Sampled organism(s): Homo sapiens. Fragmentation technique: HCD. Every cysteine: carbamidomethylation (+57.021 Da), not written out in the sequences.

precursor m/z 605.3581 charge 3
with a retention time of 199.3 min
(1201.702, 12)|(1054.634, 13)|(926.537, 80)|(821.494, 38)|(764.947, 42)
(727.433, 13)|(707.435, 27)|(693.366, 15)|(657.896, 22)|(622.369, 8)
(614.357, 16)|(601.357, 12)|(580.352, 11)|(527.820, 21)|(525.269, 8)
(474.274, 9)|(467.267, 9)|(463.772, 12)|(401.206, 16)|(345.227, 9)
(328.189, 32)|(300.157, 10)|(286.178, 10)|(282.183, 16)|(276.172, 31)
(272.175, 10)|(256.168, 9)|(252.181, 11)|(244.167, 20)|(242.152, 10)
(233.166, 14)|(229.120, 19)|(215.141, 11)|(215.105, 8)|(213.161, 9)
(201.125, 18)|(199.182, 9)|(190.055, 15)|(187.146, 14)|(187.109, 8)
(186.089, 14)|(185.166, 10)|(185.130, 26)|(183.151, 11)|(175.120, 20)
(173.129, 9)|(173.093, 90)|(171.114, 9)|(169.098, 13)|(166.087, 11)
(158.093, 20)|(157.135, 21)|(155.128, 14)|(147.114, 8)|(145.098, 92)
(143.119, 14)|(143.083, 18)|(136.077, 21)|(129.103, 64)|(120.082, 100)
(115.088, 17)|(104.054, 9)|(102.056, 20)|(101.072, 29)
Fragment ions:
  102.06 immonium E
  120.08 immonium F
  143.12 int GI-CO
  145.10 a2
  157.14 int AL-CO
  158.09 y1-NH3
  171.11 int GI
  173.09 b2
  175.12 y1
  185.13 int AL
  185.17 int VI-CO
  187.11 int DV-CO
  201.13 int LD-CO
  213.16 int VI
  215.11 int DV
  229.12 int LD
  276.17 int FK
  286.18 b3
  300.16 int ALD
  328.19 int LDV
  345.23 y3
  401.21 b4
  463.77 y8^2
  474.27 y4
  527.82 y9^2
  601.36 y10^2
  614.36 b11^2
  657.90 y11^2
  707.44 y12^2
  764.95 y13^2
  821.49 y14^2
  926.54 y8
  1054.63 y9
  1201.70 y10
Shortlist:
1) TALDVIFKPELLEGIR (near certain)
Modifications: none
Formula: C84H140N20O24
Calculated monoisotopic mass: 1813.0349 Da
Mass error: +9.7 ppm
Intensity explained: 67%
Backbone bonds with an ion: 11 of 15
Protein's organism: Homo sapiens